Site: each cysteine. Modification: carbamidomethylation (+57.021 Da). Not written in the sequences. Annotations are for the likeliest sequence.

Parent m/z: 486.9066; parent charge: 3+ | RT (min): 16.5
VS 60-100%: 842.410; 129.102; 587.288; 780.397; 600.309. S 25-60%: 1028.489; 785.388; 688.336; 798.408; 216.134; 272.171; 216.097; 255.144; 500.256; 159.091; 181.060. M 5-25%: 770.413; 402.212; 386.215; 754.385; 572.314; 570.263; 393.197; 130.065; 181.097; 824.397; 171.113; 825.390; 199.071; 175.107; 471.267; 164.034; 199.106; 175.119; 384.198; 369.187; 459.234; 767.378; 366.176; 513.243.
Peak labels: 159.091 imm. W; 171.113 internal-PT-CO; 175.119 y1+; 181.097 internal-PT-H2O; 199.071 b2-NH3+; 199.106 internal-PT; 216.097 b2+; 216.134 internal-SK; 255.144 y2-NH3+; 272.171 y2+; 369.187 y3-NH3+; 386.215 y3+; 393.197 y7++; 402.212 internal-SKW; 459.234 internal-SKWG; 500.256 y4+; 570.263 y5-NH3+; 587.288 y5+; 688.336 y6+; 767.378 y7-H2O+; 785.388 y7+; 824.397 y8-H2O+; 825.390 y8-NH3+; 842.410 y8+; 1028.489 y9+
Ranked matches:
  SQSKWGPTSNNPR | 0.99
Mods: none | Molecular formula: C61H95N21O21 | Calculated mass: 1457.7011 Da | Explained intensity: 64% | Order not shown by the fragments: S1-Q2, S3-K4

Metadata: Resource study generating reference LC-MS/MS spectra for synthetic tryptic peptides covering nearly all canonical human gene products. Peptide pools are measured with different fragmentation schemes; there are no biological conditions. The sample: run type: standard. Note that fragmentation was by HCD. Origin: chemical peptide synthesis.